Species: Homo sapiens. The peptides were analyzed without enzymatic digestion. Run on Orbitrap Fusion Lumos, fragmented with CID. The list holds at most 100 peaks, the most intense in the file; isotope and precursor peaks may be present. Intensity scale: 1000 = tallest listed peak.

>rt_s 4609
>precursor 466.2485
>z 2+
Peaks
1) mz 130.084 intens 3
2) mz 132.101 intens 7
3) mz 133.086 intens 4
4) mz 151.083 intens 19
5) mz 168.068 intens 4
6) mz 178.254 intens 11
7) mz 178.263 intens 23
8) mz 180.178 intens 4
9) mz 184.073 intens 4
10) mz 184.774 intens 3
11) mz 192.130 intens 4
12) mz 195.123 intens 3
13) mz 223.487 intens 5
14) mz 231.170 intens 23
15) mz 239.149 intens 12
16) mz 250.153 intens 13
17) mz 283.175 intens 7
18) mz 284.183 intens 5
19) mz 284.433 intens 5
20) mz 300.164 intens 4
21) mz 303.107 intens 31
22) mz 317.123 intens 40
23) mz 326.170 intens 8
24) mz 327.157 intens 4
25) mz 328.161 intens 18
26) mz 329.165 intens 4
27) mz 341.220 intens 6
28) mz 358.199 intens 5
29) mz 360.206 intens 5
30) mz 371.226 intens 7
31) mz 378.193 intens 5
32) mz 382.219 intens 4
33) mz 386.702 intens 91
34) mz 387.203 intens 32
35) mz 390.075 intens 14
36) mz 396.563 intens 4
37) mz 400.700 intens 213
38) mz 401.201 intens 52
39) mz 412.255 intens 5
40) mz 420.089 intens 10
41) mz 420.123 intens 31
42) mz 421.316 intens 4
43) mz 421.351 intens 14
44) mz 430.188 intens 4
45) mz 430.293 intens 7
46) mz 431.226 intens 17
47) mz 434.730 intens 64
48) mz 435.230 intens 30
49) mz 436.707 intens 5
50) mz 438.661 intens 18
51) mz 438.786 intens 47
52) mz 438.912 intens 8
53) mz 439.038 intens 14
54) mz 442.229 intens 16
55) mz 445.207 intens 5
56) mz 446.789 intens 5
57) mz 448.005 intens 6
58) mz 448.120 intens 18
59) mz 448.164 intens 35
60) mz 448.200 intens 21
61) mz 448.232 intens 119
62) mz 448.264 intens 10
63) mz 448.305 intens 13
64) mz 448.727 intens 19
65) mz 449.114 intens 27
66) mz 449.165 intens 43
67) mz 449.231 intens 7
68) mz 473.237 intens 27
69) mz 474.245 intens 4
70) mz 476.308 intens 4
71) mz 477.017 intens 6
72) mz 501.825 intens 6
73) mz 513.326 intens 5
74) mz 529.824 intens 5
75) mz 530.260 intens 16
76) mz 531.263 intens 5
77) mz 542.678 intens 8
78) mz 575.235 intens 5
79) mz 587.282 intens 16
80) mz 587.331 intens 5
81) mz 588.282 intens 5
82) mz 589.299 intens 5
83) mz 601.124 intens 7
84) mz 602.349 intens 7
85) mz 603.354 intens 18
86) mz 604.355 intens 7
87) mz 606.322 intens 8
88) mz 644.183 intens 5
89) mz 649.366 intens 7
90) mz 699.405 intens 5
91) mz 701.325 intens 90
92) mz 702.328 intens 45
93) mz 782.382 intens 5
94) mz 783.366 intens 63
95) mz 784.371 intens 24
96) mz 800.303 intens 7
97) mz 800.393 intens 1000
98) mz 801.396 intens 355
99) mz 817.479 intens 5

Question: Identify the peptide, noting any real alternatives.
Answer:
1. LPDFGGNVL (firm, 99%)

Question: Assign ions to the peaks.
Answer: 132.101 is y1, 231.170 is y2, 606.322 is y6, 326.170 is b3, 473.237 is b4, 530.260 is b5, 587.282 is b6, 701.325 is b7, 800.393 is b8, 442.229 is y5-17, 589.299 is y6-17, 782.382 is b8-18, 783.366 is b8-17, 328.161 is int GGNV, 329.165 is int GGNV+i, 474.245 is b4+i, 531.263 is b5+i, 588.282 is b6+i, 702.328 is b7+i, 784.371 is b8-17+i, 801.396 is b8+i

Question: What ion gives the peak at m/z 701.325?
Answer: The signal at m/z 701.325 corresponds to b7, namely the first 7 residues (LPDFGGN), charge 1+.

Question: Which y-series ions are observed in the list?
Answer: y1, y2 and y6.